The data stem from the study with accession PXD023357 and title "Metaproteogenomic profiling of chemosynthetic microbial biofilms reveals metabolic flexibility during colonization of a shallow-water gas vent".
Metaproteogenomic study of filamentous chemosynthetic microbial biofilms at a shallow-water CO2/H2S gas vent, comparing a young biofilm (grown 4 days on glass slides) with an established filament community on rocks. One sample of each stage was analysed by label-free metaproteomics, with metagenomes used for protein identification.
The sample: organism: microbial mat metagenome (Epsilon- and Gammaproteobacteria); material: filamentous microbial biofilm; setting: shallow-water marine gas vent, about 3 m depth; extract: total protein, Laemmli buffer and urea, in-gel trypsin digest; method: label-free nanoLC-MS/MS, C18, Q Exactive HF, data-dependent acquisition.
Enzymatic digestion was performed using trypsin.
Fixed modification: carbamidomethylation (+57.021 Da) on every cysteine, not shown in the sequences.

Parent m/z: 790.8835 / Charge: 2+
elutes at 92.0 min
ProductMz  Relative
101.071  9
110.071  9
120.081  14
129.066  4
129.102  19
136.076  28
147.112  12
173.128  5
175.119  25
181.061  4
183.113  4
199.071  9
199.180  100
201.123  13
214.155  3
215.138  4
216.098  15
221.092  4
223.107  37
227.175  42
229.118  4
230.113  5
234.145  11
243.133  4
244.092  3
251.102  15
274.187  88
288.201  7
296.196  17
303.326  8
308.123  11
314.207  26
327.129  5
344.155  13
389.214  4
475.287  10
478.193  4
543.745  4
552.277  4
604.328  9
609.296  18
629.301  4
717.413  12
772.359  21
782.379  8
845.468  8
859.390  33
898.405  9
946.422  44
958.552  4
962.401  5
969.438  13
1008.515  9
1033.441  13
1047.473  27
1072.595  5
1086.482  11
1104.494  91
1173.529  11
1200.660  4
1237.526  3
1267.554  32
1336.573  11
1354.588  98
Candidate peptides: {"IISYGTSSYGYDVR": "99%"}
Modified residues: none; Mass error: +0.4 ppm; Matched intensity: 74%; Precursor neutral mass: 1579.752 Da
Explained peaks:
a2 199.180
y12 1354.588
y10 1104.494
y2 274.187
y8 946.422
b2 227.175
int. SY-CO 223.107
y7 859.390
y11 1267.554
immonium Y 136.076
y9 1047.473
b3 314.207
y1 175.119
y6 772.359
y5 609.296
b3-H2O 296.196
int. SY 251.102
int. IS 201.123
y12-H2O 1336.573
int. SYG 308.123
y10-H2O 1086.482
int. IS-CO 173.128
int. YG 221.092
y4 552.277
y3 389.214
y10-H2O^2 543.745
int. IS-H2O 183.113